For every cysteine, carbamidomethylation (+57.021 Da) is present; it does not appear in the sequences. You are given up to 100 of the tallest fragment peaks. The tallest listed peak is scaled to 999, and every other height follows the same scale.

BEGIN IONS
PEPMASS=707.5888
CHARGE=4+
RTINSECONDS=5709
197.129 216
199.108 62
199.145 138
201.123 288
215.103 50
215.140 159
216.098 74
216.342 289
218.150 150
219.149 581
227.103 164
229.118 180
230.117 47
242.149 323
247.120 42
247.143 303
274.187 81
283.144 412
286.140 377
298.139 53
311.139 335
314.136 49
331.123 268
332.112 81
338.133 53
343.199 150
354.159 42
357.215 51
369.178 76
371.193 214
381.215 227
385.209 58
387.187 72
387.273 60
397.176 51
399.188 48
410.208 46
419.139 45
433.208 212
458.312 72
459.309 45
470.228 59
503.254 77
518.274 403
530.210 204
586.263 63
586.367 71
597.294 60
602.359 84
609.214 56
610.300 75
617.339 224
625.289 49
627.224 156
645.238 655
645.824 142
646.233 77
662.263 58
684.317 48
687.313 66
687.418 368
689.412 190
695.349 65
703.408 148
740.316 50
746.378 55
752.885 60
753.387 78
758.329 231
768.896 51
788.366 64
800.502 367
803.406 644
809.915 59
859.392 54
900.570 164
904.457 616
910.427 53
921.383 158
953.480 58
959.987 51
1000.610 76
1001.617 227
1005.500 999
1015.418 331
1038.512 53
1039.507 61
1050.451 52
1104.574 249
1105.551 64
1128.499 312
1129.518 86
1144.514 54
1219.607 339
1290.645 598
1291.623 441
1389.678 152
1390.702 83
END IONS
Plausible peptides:
#1 AAVEPESTDDLYFVADVTTGEVHYAK - 99%
Modifications: none | Theoretical neutral mass: 2826.3236 Da | Precursor mass error: +0.9 ppm | Matched intensity: 52% | Bonds covered: 19 of 25 | Protein's organism: Streptococcus mutans | Measured neutral mass: 2826.326 Da | Order taken from the database: A1-V3, P5-E6, T8-D10, A25-K26
Interpreted peaks: 1005.500 [y_9], 645.238 [int PESTDD], 803.406 [y_7], 904.457 [y_8], 1290.645 [y_12], 518.274 [y_4], 286.140 [int VAD], 1219.607 [y_11], 1015.418 [b_10], 242.149 [b_3], 1128.499 [b_11], 201.123 [y_2-NH3], 1104.574 [y_10], 381.215 [y_3], 617.339 [y_5], 371.193 [b_4], 433.208 [int FVAD], 530.210 [int PESTD], 1389.678 [y_13], 218.150 [y_2], 343.199 [a_4], 645.824 [y_12++], 332.112 [int TDD], 503.254 [y_9++], 610.300 [y_11++], 387.187 [int ADVT], 695.349 [y_13++], 597.294 [b_6], 385.209 [int VADV], 746.378 [y_6], 768.896 [y_14++], 314.136 [int PES], 684.317 [b_7], 410.208 [int YFV], 419.139 [int STDD]

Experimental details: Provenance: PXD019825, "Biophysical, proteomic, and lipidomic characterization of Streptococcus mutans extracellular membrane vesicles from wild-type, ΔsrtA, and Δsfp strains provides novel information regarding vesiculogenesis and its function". In terms of species, the sample is from Streptococcus mutans serotype C. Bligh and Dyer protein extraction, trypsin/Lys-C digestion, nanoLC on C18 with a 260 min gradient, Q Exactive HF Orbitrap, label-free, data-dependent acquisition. The sample: material: cytoplasmic membrane; medium: Terleckyj defined medium; genotype: srtA deletion. The proteins had been digested by trypsin. Acquisition instrument: Q Exactive HF.